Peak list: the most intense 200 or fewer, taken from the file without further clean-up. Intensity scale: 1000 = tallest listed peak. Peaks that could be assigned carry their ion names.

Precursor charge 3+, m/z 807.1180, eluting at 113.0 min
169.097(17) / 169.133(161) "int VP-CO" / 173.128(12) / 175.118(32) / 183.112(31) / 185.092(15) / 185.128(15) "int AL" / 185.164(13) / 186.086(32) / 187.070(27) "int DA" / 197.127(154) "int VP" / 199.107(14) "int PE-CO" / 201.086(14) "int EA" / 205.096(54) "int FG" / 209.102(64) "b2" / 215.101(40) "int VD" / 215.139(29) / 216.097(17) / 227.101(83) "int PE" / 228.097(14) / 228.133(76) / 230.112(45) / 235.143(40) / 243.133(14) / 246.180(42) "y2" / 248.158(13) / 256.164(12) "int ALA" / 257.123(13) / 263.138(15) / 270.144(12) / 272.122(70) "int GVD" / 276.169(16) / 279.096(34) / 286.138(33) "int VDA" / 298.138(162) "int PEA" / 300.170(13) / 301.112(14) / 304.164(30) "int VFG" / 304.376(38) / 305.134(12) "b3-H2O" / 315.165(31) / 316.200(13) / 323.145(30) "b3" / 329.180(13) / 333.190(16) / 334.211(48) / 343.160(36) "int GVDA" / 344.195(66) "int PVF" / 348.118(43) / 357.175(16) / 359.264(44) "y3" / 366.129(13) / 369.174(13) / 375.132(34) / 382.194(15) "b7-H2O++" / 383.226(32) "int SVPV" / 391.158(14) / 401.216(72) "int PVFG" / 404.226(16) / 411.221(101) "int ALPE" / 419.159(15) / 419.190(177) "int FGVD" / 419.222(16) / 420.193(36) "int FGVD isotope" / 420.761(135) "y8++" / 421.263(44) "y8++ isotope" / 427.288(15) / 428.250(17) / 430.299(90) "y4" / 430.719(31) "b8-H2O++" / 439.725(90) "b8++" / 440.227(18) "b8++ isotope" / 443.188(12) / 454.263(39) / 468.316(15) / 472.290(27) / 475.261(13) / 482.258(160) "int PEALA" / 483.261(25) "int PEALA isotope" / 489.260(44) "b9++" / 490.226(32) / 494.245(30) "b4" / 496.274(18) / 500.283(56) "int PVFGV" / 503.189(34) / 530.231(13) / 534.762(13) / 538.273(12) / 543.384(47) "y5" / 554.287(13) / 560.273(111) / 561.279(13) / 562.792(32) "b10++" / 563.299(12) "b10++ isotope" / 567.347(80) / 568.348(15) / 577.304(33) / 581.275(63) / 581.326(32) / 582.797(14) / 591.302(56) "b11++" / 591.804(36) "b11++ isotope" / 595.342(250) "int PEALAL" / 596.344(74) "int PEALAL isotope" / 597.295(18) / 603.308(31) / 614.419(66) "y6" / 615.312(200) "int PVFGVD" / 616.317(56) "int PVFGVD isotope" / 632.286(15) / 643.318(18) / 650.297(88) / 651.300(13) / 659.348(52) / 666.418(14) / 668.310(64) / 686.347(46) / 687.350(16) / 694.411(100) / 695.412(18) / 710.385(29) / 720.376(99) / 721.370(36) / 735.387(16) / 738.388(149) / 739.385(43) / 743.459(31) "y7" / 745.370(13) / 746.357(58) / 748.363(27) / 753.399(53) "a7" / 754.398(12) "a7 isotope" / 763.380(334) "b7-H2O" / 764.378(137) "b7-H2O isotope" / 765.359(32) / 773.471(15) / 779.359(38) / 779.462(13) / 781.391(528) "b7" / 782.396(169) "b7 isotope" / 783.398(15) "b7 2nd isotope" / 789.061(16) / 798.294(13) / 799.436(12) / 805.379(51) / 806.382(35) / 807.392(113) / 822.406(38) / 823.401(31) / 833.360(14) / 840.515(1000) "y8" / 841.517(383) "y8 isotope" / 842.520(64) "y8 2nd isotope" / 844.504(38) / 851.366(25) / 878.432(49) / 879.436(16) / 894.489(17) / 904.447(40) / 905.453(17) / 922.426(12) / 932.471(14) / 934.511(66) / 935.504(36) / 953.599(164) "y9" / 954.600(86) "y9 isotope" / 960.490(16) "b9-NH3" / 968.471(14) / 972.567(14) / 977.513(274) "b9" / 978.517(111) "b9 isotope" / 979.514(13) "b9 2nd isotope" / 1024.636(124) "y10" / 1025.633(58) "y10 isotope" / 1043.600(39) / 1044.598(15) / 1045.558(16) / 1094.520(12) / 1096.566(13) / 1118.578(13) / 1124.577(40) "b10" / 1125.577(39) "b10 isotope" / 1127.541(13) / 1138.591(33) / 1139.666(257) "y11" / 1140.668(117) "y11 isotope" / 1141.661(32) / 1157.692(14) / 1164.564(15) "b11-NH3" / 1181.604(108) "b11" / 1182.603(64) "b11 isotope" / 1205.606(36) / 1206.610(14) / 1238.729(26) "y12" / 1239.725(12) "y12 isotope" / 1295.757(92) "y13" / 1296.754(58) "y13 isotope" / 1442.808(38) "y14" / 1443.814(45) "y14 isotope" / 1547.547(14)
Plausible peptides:
  AHNK[Carbamyl]TSVPVFGVDALPEALALVK (90%)
Theoretical neutral mass: 2418.3271 Da; Mass error: +2.1 ppm; Share of listed intensity explained: 69%; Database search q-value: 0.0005

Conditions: The enzyme used for digestion was trypsin. The spectra come from Q Exactive HF, and fragmentation was by HCD.